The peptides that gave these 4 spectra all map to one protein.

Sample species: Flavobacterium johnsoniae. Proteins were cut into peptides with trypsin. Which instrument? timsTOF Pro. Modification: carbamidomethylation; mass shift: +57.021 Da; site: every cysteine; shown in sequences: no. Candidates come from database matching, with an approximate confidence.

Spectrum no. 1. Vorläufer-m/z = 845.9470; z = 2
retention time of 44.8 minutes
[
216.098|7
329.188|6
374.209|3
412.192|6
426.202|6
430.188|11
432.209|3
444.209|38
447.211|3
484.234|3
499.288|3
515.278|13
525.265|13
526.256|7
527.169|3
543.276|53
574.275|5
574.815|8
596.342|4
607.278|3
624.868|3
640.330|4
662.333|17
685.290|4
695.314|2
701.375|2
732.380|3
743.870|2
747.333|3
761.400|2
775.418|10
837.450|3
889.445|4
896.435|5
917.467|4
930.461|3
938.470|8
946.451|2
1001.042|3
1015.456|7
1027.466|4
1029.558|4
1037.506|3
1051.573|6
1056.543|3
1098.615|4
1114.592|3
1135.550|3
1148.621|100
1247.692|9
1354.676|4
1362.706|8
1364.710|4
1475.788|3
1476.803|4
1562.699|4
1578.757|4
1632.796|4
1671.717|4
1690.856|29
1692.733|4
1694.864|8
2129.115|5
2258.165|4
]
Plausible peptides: {"SQIDVPLYIGSEEIK": "very strong, 99%"}
Assigned peaks: {"216.098": "b2+", "329.188": "b3+", "374.209": "int. PLY", "426.202": "b4-H2O+", "444.209": "b4+", "525.265": "b5-H2O+", "526.256": "b5-NH3+", "543.276": "b5+", "574.815": "y10++", "640.330": "b6+", "662.333": "y6+", "775.418": "y7+", "837.450": "parent-NH3++", "938.470": "y8+", "1029.558": "b9+", "1051.573": "y9+", "1148.621": "y10+", "1247.692": "y11+", "1362.706": "y12+", "1475.788": "y13+", "1476.803": "y13+ 13C"}

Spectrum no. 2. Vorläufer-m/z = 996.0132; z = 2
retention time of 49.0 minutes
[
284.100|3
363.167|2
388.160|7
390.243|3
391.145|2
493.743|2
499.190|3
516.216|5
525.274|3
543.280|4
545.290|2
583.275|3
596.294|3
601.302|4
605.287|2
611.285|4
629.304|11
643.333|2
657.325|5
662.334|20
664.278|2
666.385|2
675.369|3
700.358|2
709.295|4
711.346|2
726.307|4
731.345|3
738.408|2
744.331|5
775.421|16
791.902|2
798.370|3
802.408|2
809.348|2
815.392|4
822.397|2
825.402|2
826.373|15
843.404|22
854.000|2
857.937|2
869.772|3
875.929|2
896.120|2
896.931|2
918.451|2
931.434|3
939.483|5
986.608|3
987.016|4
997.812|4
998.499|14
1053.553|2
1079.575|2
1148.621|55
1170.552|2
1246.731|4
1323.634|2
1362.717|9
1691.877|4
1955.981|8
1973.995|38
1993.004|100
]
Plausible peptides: {"WNSQIDVPLYIGSEEIK": "very strong, 99%"}
Assigned peaks: {"284.100": "b2-NH3+", "388.160": "b3+", "499.190": "b4-NH3+", "516.216": "b4+", "611.285": "b5-H2O+", "629.304": "b5+", "662.334": "y6+", "726.307": "b6-H2O+", "738.408": "y13++", "744.331": "b6+", "775.421": "y7+", "825.402": "b7-H2O+", "826.373": "b7-NH3+", "843.404": "b7+", "987.016": "parent-H2O++", "1053.553": "b9+", "1148.621": "y10+", "1362.717": "y12+"}

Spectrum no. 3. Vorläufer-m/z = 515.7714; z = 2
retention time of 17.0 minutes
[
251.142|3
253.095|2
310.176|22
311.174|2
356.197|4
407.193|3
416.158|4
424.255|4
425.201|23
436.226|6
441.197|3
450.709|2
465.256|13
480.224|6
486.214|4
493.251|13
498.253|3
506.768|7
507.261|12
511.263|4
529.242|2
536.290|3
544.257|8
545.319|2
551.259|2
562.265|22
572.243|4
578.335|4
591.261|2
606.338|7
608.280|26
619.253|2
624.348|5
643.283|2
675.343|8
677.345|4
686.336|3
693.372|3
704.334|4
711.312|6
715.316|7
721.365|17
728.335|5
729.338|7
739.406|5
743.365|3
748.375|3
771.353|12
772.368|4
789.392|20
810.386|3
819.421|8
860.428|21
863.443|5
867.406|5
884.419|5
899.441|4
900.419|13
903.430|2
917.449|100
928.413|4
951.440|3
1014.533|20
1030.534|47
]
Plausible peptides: {"IGANIHN(deam)YK": "very strong, 99%"}
Assigned peaks: {"253.095": "int. HN(deam)", "310.176": "y2+", "356.197": "b4+", "407.193": "y3-H2O+", "416.158": "int. HN(deam)Y", "425.201": "y3+", "450.709": "y8-NH3++", "480.224": "int. NIHN(deam)", "506.768": "parent-H2O++", "507.261": "parent-NH3++", "529.242": "int. IHN(deam)Y", "562.265": "y4+", "606.338": "b6+", "675.343": "y5+", "693.372": "a7+", "704.334": "b7-NH3+", "721.365": "b7+", "772.368": "y6-NH3+", "789.392": "y6+", "860.428": "y7+", "867.406": "b8-NH3+", "884.419": "b8+", "900.419": "y8-NH3+", "917.449": "y8+", "1030.534": "parent+"}

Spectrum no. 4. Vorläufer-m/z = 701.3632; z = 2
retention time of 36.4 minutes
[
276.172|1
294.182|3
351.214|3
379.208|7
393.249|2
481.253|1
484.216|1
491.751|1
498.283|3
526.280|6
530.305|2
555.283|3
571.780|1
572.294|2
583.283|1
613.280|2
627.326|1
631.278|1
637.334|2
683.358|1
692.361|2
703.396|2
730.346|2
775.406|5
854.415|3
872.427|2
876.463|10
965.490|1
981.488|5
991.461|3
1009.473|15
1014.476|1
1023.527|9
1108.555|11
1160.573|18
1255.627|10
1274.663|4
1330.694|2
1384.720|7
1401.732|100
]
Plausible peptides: {"AGIHFTGSTHVFK": "very strong, 99%"}
Assigned peaks: {"276.172": "y2-H2O+", "294.182": "y2+", "351.214": "a4+", "379.208": "b4+", "393.249": "y3+", "498.283": "a5+", "526.280": "b5+", "530.305": "y4+", "571.780": "y10-H2O++", "572.294": "y10-NH3++", "627.326": "b6+", "637.334": "y11++", "692.361": "parent-H2O++", "775.406": "y7+", "854.415": "b9-H2O+", "872.427": "b9+", "876.463": "y8+", "981.488": "a10+", "991.461": "b10-H2O+", "1009.473": "b10+", "1023.527": "y9+", "1108.555": "b11+", "1160.573": "y10+", "1255.627": "b12+", "1330.694": "y12+", "1401.732": "parent+"}

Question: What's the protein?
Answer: L-glutamate gamma-semialdehyde dehydrogenase (SAMN05444388_101152, A0A1M5FX64).

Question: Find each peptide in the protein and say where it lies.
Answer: WNSQIDVPLYIGSEEIK (37-53), SQIDVPLYIGSEEIK (39-53), AGIHFTGSTHVFK (259-271), IGANIHNYK (277-285).

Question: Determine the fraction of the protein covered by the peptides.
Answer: 7% of the protein: 39 of 541 residues.